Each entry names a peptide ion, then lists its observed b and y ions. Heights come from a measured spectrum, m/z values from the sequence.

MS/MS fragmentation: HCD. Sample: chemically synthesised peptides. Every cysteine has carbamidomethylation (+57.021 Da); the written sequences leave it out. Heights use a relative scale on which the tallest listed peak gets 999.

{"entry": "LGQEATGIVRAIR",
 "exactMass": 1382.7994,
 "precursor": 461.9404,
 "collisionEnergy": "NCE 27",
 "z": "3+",
 "peaks": [[171.113,70,"b2+"],[175.119,30,"y1+"],[299.171,40,"b3+"],[307.708,10,"y5++"],[392.761,80,"y7++"],[428.214,10,"b4+"],[443.285,120,"y8++"],[478.804,330,"y9++"],[543.325,509,"y10++"],[607.354,260,"y11++"],[635.865,999,"y12++"]]}

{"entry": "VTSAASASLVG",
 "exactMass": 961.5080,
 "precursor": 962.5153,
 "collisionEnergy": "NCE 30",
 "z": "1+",
 "peaks": [[201.123,203,"b2+"],[288.155,203,"b3+"],[359.193,622,"b4+"],[430.230,999,"b5+"],[517.262,521,"b6+"],[588.299,709,"b7+"],[675.331,463,"b8+"],[788.415,594,"b9+"],[887.483,246,"b10+"]]}

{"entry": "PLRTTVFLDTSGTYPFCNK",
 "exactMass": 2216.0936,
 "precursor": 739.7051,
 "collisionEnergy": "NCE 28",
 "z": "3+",
 "peaks": [[147.113,20,"y1+"],[261.156,90,"y2+"],[333.157,130,"y5++"],[334.708,40,"b6++"],[367.245,30,"b3+"],[408.242,140,"b7++"],[414.689,70,"y6++"],[421.186,130,"y3+"],[464.784,80,"b8++"],[522.298,350,"b9++"],[568.255,60,"y4+"],[569.341,30,"b5+"],[572.822,170,"b10++"],[616.338,30,"b11++"],[644.848,30,"b12++"],[665.308,999,"y5+"],[668.409,270,"b6+"],[695.372,50,"b13++"],[776.904,20,"b14++"],[815.477,370,"b7+"],[828.371,270,"y6+"],[928.561,200,"b8+"],[986.440,340,"y8+"],[1043.588,240,"b9+"],[1073.472,210,"y9+"],[1144.636,60,"b10+"],[1174.520,90,"y10+"],[1231.668,40,"b11+"],[1288.690,30,"b12+"],[1289.547,80,"y11+"],[1389.737,30,"b13+"],[1552.801,20,"b14+"]]}